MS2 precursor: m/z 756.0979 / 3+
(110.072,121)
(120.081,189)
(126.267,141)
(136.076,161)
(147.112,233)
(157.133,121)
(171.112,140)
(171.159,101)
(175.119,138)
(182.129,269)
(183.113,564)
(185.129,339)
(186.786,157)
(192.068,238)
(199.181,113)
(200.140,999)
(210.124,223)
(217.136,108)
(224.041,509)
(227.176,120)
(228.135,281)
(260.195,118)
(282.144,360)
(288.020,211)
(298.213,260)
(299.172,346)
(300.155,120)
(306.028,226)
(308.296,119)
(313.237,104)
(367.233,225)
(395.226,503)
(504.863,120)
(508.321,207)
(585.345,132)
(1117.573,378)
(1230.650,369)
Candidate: QVALLVPTTILAQQHYETIK
Match confidence: high, 90%
Elemental formula: C104H172N26O30; Calculated monoisotopic mass: 2265.2733 Da; Precursor mass error: -0.6 ppm; Matched intensity: 61%; Backbone bonds with an ion: 6 of 19; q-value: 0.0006; Neutral mass: 2265.272 Da; Residues the ladder does not order: Q1-V2, L4-I10, A12-T18
Peaks accounted for: {"110.07": "imm H", "136.08": "imm Y", "147.11": "y1", "157.13": "AL-CO internal", "171.11": "VA internal", "185.13": "AL internal", "199.18": "LL-CO internal", "200.14": "a2", "210.12": "b2-H2O", "227.18": "LL internal", "228.14": "b2", "260.20": "y2", "282.14": "b3-NH3", "298.21": "ALL internal", "299.17": "b3", "300.16": "PTT internal", "395.23": "b4-NH3", "508.32": "b5-NH3", "1117.57": "y9", "1230.65": "y10"}

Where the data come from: Organism(s): Bacillus subtilis subsp. subtilis str. 168. Sample conditions: strain: 168. Digest: trypsin. Data acquired on Q Exactive.